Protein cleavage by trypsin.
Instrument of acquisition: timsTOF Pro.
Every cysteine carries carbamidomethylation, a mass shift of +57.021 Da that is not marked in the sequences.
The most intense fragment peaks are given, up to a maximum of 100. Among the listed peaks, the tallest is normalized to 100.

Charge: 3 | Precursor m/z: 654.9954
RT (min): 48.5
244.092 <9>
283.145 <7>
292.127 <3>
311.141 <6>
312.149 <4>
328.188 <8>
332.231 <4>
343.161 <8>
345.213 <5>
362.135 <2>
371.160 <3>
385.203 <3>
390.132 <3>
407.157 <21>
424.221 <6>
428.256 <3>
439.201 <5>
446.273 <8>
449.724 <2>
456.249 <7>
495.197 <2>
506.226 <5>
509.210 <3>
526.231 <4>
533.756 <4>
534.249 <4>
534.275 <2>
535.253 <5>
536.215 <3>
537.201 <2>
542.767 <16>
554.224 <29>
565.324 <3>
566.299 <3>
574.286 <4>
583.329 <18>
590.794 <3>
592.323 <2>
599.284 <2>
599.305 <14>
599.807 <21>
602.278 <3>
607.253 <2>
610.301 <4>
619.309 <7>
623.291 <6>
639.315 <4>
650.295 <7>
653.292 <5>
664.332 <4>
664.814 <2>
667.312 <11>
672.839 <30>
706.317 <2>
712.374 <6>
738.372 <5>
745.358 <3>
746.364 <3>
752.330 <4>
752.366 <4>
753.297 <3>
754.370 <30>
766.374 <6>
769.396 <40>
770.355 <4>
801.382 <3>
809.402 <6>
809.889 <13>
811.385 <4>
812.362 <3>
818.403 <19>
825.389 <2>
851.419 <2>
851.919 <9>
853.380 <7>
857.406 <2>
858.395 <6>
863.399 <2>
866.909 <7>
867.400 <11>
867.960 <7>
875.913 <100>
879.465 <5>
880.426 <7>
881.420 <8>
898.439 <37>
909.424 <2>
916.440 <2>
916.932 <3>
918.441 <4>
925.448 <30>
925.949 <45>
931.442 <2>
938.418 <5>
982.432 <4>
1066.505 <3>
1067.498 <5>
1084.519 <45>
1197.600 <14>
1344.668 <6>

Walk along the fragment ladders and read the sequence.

The precursor at m/z 654.9954, charge 3+, has a neutral mass of 1961.964 Da.

For the y series, read from the C-terminus and start from water plus a proton (19.018):
y? 332.231: +313.213 = a gap of unknown composition
y? 446.273: +114.042 = N
y? 583.329: +137.056 = H
y? 712.374: +129.045 = E
y? 769.396: +57.022 = G
y? 898.439: +129.043 = E
y? 1084.519: +186.080 = W
y? 1197.600: +113.081 = L/I
y? 1344.668: +147.068 = F
From the final y ion to the whole peptide (MH+): 618.30 = a gap of unknown composition

b ions read from the N-terminal end; the starting point is a proton (1.007):
b? 328.188: +327.181 = a gap of unknown composition
b? 456.249: +128.061 = Q
b? 619.309: +163.060 = Y
b? 766.374: +147.065 = F
b? 879.465: +113.091 = L/I

Putting the steps together: <gap 327.181>QYFLWEGEHN<gap 313.213>. This is not a full sequence. L = Leu or Ile.

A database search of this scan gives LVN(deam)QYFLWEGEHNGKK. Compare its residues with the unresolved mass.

327.181 Da is LVN(deam), whose residues add up to 327.179.
313.213 Da is GKK, whose residues add up to 313.211.
Calculated mass 1961.964 Da; observed 1961.964 Da.

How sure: very strong, 99%
Identified fragments: internal-N(deam)Q (244.09); internal-YF-CO (283.15); internal-QY (292.13); internal-YF (311.14); b3 (328.19); y3 (332.23); internal-VN(deam)Q (343.16); y7^2 (385.20); internal-N(deam)QY (407.16); internal-YFL (424.22); internal-QYF (439.20); y4 (446.27); y8^2 (449.72); b4 (456.25); internal-VN(deam)QY (506.23); y9-H2O^2 (533.76); y9-NH3^2 (534.25); y9^2 (542.77); internal-N(deam)QYF (554.22); y5-NH3 (566.30); y5 (583.33); y10-NH3^2 (590.79); y10^2 (599.31); b5-NH3 (602.28); internal-YFLW (610.30); b5 (619.31); y11-NH3^2 (664.33); y11^2 (672.84); y6 (712.37); y12-H2O^2 (745.36); y7-NH3 (752.37); y12^2 (754.37); b6 (766.37); y7 (769.40); y13-H2O^2 (809.40); y13-NH3^2 (809.89); y13^2 (818.40); y14-H2O^2 (866.91); y14-NH3^2 (867.40); y14^2 (875.91); b7 (879.47); y8-H2O (880.43); y8-NH3 (881.42); y8 (898.44); y15-H2O^2 (916.44); y15-NH3^2 (916.93); y15^2 (925.45); y15^2 isotope (925.95); y9-H2O (1066.51); y9-NH3 (1067.50); y9 (1084.52); y10 (1197.60); y11 (1344.67)